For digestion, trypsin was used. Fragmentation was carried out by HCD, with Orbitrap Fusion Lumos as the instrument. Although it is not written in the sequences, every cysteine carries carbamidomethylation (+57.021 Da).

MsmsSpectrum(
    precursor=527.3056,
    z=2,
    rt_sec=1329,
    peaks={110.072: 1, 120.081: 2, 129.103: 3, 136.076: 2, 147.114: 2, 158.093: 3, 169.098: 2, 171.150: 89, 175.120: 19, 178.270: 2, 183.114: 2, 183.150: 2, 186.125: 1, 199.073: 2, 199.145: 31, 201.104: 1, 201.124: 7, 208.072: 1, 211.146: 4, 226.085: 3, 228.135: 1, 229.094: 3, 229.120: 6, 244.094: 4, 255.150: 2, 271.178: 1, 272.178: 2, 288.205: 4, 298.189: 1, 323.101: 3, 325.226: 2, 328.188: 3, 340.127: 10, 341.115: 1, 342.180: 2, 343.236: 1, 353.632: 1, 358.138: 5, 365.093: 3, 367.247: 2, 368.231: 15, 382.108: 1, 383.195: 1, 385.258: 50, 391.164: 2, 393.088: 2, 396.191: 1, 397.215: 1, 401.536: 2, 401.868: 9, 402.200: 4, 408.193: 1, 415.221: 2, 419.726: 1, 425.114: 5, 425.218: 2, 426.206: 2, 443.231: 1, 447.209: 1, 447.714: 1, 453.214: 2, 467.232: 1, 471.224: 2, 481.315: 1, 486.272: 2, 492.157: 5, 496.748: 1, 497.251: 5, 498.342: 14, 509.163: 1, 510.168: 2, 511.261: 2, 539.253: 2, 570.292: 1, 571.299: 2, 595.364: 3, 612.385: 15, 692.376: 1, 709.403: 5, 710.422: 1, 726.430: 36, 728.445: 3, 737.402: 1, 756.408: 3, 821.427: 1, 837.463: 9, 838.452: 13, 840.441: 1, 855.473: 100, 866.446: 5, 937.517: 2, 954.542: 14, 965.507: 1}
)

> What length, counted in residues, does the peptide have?
It contains 9 residues.

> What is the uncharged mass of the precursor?
The neutral mass is 1052.597 Da, from (m/z − 1.00728) × 2.

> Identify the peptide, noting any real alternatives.
VVENNLPLR - 0.99

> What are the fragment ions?
855.47 y7, 171.15 a2, 385.26 y3, 726.43 y6, 199.15 b2, 175.12 y1, 368.23 y3-NH3, 612.39 y5, 498.34 y4, 954.54 y8, 838.45 y7-NH3, 340.13 ENN-H2O internal, 837.46 y7-H2O, 201.12 VE-CO internal, 229.12 VE internal, 358.14 ENN internal, 709.40 y6-NH3, 211.15 LP internal, 244.09 EN internal, 288.21 y2, 226.09 EN-H2O internal, 328.19 b3, 595.36 y5-NH3, 229.09 NN internal, 158.09 y1-NH3, 342.18 NNL internal, 471.22 ENNL internal, 183.15 LP-CO internal, 937.52 y8-NH3, 539.25 b5-NH3, 367.25 y3-H2O, 271.18 y2-NH3, 228.14 NL internal, 481.32 y4-NH3, 419.73 y7-NH3²⁺

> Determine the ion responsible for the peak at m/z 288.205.
At m/z 288.205: y2, corresponding to the last 2 residues (LR), charge 1+.